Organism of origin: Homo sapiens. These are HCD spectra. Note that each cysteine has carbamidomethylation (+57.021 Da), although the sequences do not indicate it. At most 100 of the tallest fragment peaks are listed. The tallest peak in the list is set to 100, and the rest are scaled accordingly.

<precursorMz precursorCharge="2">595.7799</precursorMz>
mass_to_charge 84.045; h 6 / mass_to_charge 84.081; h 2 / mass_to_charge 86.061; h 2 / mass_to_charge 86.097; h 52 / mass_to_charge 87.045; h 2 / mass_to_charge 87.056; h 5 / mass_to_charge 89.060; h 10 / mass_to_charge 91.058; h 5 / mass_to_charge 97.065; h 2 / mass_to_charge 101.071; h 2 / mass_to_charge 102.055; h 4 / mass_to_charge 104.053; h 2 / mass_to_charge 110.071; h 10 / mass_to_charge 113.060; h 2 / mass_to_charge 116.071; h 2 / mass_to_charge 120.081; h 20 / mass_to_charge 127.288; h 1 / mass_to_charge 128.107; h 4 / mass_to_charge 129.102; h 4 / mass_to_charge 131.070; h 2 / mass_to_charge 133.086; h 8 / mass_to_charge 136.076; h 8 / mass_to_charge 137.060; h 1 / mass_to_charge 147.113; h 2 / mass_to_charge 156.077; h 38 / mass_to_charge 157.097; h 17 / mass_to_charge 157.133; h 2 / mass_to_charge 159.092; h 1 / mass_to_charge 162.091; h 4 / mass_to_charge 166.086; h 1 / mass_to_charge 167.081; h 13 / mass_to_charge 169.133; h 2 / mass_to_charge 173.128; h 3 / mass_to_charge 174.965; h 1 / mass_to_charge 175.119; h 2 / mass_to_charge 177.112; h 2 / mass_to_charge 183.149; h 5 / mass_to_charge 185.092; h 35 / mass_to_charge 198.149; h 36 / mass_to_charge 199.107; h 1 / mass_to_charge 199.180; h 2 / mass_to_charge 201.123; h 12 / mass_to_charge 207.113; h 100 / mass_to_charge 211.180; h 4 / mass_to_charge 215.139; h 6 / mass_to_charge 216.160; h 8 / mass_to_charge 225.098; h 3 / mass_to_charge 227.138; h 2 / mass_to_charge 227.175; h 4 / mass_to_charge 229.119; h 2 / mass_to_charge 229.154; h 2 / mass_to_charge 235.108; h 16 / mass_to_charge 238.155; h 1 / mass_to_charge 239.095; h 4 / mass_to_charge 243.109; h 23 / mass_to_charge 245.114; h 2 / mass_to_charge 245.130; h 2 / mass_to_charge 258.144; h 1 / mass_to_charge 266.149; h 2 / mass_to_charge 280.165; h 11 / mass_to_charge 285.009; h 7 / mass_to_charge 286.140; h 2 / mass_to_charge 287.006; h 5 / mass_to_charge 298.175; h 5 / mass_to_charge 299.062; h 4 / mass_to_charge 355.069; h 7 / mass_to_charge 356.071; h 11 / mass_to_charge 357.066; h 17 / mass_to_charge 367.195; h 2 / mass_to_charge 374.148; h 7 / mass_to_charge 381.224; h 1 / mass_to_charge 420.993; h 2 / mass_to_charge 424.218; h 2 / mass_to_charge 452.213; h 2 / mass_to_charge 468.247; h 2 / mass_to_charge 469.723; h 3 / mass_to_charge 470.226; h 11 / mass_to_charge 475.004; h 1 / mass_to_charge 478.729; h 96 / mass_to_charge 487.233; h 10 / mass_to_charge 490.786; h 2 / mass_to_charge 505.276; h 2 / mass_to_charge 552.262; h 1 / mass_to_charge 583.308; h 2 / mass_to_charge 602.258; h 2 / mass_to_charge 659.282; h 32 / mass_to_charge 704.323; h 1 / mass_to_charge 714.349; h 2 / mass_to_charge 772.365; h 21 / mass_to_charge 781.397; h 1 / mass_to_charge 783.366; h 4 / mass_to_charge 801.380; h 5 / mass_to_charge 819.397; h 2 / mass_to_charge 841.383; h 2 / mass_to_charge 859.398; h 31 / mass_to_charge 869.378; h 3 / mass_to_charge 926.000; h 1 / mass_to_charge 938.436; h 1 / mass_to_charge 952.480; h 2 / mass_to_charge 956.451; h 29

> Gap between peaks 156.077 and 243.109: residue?
The distance between the peaks is 87.032, which fits the residue mass of serine (S), 87.032.

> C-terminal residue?
The residue is histidine (H).

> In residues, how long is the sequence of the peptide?
The peptide is 11 residues long.

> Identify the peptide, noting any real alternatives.
SFPSLGDLMSH (prob. 99%)

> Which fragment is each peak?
{"imm. L/I": 86.097, "imm. M": 104.053, "imm. H": 110.071, "imm. F": 120.081, "y1": 156.077, "int PS-28": 157.097, "int PS-18": 167.081, "int SL-28": 173.128, "int PS": 185.092, "int SL": 201.123, "a2": 207.113, "y2-18": 225.098, "int DL": 229.119, "b2": 235.108, "y2": 243.109, "int FP": 245.130, "int SLG": 258.144, "int PSL-18": 280.165, "int LGD": 286.140, "int PSL": 298.175, "y3": 374.148, "y9-18^2+": 469.723, "int PSLGD": 470.226, "y9^2+": 478.729, "y4": 487.233, "y10^2+": 552.262, "int PSLGDL": 583.308, "y5": 602.258, "y6": 659.282, "b7": 704.323, "y7": 772.365, "y8-18": 841.383, "y8": 859.398, "y9-18": 938.436, "y9": 956.451}